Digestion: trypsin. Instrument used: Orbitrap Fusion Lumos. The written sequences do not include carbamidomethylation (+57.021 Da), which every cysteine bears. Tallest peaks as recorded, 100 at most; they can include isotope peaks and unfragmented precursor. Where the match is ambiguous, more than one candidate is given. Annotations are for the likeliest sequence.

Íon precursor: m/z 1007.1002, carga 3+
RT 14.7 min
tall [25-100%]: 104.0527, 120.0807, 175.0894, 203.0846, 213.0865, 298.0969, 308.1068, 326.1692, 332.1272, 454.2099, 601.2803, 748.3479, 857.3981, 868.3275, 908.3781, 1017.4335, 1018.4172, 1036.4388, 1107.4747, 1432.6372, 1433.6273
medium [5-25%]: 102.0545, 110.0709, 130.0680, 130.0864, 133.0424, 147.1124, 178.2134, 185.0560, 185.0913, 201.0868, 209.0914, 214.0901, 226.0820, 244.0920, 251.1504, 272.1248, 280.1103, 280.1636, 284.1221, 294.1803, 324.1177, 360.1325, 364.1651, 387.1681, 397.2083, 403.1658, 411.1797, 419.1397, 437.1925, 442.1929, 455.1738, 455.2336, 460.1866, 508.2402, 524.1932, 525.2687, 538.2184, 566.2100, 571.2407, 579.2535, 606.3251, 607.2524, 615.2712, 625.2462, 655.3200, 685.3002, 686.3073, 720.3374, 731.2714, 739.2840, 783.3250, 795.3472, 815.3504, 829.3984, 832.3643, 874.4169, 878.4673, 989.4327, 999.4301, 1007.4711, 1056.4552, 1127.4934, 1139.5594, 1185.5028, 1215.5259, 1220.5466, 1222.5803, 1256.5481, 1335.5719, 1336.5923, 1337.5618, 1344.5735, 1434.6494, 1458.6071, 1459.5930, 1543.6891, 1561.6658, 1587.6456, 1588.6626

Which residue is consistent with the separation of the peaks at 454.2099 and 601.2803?
Measured gap 147.0704 versus residue mass 147.0684: a match to phenylalanine (F).

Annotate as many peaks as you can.
147.1124 y1 +K, 294.1803 y2 +F, 454.2099 y3 +C, 601.2803 y4 +F, 748.3479 y5 +F, 908.3781 y6 +C, 1036.4388 y7 +Q, 1107.4747 y8 +A, 1220.5466 y9 +L, 1335.5719 y10 +D, 1432.6372 y11 +P, 1561.6658 y12 +E, 203.0846 b2 +MA, 332.1272 b3 +E, 403.1658 b4 +A, 460.1866 b5 +G, 607.2524 b6 +F, 720.3374 b7 +I, 857.3981 b8 +H, 1017.4335 b9 +C, 1215.5259 b11 +PT, 1344.5735 b12 +E, 1458.6071 b13 +N, 1587.6456 b14 +E, 1056.4552 b19^2+, 130.0864 y1-NH3, 1543.6891 y12-H2O, 999.4301 b9-H2O, 175.0894 a2, 829.3984 a8, 989.4327 a9, 185.0913 internal PD-CO, 201.0868 internal AE, 213.0865 internal PD, 226.0820 internal EN-H2O, 244.0920 internal EN, 251.1504 internal IH, 272.1248 internal AEA, 280.1103 internal CF-CO, 298.0969 internal HC, 308.1068 internal CF, 326.1692 internal PDL, 360.1325 internal AQC, 397.2083 internal PDLA, 411.1797 internal IHC, 442.1929 internal PTEN, 455.1738 internal CFF, 525.2687 internal PDLAQ, 685.3002 internal PDLAQC, 102.0545 imm E, 104.0527 imm M, 110.0709 imm H, 120.0807 imm F, 133.0424 imm C(cam), 214.0901 internal PD iso1, 1588.6626 b14 iso1

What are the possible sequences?
1. MAEAGFIHCPTENEPDLAQCFFCFK	firm

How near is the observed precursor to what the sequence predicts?
Computed m/z 1007.1009, giving -0.7 ppm error.

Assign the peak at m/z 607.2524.
m/z: 607.2524 | Ion: b6 | Description: the first 6 residues (MAEAGF), charge 1+